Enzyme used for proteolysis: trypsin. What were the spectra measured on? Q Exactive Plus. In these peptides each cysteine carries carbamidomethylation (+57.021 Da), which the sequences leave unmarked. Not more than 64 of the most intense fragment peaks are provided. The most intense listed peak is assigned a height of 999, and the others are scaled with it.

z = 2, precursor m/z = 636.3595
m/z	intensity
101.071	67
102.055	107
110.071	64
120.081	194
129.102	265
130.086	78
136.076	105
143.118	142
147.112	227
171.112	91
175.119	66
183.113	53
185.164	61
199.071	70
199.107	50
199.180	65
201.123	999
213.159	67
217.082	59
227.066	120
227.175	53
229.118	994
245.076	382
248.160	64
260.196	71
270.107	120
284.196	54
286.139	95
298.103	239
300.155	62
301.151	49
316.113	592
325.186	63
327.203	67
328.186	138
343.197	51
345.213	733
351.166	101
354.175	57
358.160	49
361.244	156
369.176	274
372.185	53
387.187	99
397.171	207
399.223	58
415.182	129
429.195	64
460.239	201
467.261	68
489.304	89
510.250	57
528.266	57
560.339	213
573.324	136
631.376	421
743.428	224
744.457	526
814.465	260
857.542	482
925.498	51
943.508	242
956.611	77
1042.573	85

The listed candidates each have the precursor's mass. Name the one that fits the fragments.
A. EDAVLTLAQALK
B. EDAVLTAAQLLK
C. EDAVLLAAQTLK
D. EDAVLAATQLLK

C.

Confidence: good, 90%
Annotated peaks:
y1 147.112
y2 260.196
y3 361.244
y4 489.304
y5 560.339
y6 631.376
y7 744.457
y8 857.542
y9 956.611
b2 245.076
b3 316.113
b4 415.182
b5 528.266
y1-H2O 129.102
y1-NH3 130.086
b2-H2O 227.066
b3-H2O 298.103
b4-H2O 397.171
b5-H2O 510.250
a1 102.055
a2 217.082
a4 387.187
internal AVL 284.196
internal DAV 286.139
internal AQT 301.151
internal QTL-H2O 325.186
internal QTL 343.197
internal AAQT 372.185
internal DAVL 399.223
Imm-Q 101.071